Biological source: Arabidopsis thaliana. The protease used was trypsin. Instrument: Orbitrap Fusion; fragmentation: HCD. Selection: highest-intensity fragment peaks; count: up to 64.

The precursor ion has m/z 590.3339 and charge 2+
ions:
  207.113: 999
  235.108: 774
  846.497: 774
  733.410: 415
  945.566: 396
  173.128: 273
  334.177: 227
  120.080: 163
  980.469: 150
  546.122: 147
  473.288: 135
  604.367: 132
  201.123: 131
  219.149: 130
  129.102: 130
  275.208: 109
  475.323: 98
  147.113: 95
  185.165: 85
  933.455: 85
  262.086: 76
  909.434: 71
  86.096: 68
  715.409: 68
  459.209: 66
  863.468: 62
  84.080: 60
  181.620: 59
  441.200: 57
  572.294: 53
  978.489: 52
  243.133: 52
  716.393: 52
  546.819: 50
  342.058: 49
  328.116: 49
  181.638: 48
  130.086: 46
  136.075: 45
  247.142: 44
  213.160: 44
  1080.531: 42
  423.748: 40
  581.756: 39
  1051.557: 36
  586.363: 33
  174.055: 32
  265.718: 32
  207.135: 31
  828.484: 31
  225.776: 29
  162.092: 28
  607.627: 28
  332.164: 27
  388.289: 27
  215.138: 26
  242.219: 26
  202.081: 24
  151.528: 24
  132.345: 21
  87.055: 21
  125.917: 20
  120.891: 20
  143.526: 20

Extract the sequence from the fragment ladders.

The precursor has m/z 590.3339 and charge 2+, which gives a neutral mass of 1178.653 Da.

Reading from the C-terminal end, the y series starts at water plus a proton (19.018):
y1 147.113: +128.095 = K
y2 275.208: +128.095 = K
y3 388.289: +113.081 = L/I
y4 475.323: +87.034 = S
y5 604.367: +129.044 = E
y6 733.410: +129.043 = E
y7 846.497: +113.087 = L/I
y8 945.566: +99.069 = V
Delta mass, final y ion to intact peptide (MH+): 234.09 = a gap that fits A + Y, or F + S, or H + P (order open)

b series from the N-terminal end, starting value H+ (1.007):
b2 235.108: +234.101 = a gap that fits A + Y, or F + S, or H + P (order open)
b3 334.177: +99.069 = V

Sequence with mass gaps: <gap 234.101>VLEESLKK. I and L are not distinguished.

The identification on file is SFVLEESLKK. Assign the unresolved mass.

The gap of 234.101 is SF, calculated 234.100.
The whole peptide comes to 1178.655 Da, against 1178.653 measured.

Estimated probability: 0.99
Assigned peaks: 84.080 is Imm-K-17, 86.096 is Imm-L/I, 120.080 is Imm-F, 129.102 is y(1)-18, 130.086 is y(1)-17, 147.113 is y(1), 173.128 is SL-28 internal, 185.165 is VL-28 internal, 201.123 is SL internal, 207.113 is a(2), 213.160 is VL internal, 215.138 is LE-28 internal, 219.149 is FV-28 internal, 235.108 is b(2), 243.133 is LE internal, 247.142 is FV internal, 275.208 is y(2), 334.177 is b(3), 388.289 is y(3), 423.748 is y(7)^2+, 459.209 is LEES internal, 473.288 is y(8)^2+, 475.323 is y(4), 546.819 is y(9)^2+, 586.363 is y(5)-18, 604.367 is y(5), 716.393 is y(6)-17, 733.410 is y(6), 828.484 is y(7)-18, 846.497 is y(7), 945.566 is y(8)